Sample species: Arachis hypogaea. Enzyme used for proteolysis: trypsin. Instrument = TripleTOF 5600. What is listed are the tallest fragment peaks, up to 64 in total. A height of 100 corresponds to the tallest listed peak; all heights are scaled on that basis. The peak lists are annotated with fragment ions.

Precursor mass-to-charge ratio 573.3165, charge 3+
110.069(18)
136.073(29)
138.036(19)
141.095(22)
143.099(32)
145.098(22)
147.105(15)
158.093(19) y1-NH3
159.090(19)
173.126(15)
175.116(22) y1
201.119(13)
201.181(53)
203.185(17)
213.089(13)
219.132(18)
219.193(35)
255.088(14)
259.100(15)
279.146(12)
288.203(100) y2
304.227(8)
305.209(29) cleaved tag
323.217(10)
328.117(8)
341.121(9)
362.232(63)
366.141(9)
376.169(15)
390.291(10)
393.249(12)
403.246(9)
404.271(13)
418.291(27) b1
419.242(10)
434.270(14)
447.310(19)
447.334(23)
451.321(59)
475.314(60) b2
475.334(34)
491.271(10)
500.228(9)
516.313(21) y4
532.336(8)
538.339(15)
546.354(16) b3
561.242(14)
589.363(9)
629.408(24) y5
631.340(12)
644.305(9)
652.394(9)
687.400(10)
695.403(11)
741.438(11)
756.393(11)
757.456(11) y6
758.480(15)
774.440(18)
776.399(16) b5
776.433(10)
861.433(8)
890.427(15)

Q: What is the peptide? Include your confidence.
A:
#1 (+304.21)-LGADDNAQLLDIR 0.99

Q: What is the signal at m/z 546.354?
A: Ion b3 is the peak at m/z 546.354: the first 3 residues (LGA), charge 1+.

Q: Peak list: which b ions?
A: b1, b2, b3 and b5.

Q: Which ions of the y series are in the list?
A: y1, y2, y4, y5 and y6.

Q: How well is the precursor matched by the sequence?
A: Calculated m/z: 573.3177; error: -2.1 ppm.